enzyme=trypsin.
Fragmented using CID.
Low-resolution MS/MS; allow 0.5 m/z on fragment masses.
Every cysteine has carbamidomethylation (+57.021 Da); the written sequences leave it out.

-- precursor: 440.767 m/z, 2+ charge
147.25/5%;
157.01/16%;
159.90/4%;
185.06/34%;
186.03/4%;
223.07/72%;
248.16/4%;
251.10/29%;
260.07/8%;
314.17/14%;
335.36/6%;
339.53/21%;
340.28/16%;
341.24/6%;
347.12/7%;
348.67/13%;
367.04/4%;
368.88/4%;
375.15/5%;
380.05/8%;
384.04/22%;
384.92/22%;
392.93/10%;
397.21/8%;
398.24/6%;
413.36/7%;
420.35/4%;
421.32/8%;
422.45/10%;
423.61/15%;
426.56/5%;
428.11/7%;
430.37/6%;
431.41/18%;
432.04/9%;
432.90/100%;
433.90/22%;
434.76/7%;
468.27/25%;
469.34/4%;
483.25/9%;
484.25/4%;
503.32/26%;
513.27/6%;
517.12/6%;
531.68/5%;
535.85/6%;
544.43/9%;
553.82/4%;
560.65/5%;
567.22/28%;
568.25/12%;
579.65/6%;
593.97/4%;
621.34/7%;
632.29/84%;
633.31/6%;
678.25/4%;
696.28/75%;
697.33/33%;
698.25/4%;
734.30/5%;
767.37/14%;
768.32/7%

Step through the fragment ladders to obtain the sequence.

Neutral mass 879.519 Da (precursor m/z 440.767, 2+).

Take water plus a proton (19.018) as the start and read the y series from the C-terminus:
y1 147.25: +128.23 = K/Q
y2 260.07: +112.82 = L/I
y3 397.21: +137.14 = H
y4 468.27: +71.06 = A
y5 567.22: +98.95 = V
y6 696.28: +129.06 = E
y7 767.37: +71.09 = A
Spacing between the final y ion and MH+: 113.16 = L/I

b series | from N-terminus | start H+ (1.007):
b2 185.06: +184.05 = a gap that may be A + L/I, or P + S (this step gives no order)
b3 314.17: +129.11 = E
b4 413.36: +99.19 = V
b6 621.34: +207.98 = a gap that may be A + H (this step gives no order)
b7 734.30: +112.96 = L/I
From the last b ion up to MH+ less water: 128.22 = K/Q

The match is the peptide LAEVAHLK. Its calculated mass is 879.518 Da. The steps do not tell L from I or K from Q, so the letters chosen there are not shown by the ladders.

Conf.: confident
Explained peaks: 147.25 = y1 | 157.01 = a2 | 185.06 = b2 | 260.07 = y2 | 314.17 = b3 | 348.67 = y6^2+ | 397.21 = y3 | 413.36 = b4 | 432.04 = parent-H2O^2+ | 468.27 = y4 | 469.34 = y4 isotope | 567.22 = y5 | 568.25 = y5 isotope | 621.34 = b6 | 678.25 = y6-H2O | 696.28 = y6 | 697.33 = y6 isotope | 734.30 = b7 | 767.37 = y7 | 768.32 = y7 isotope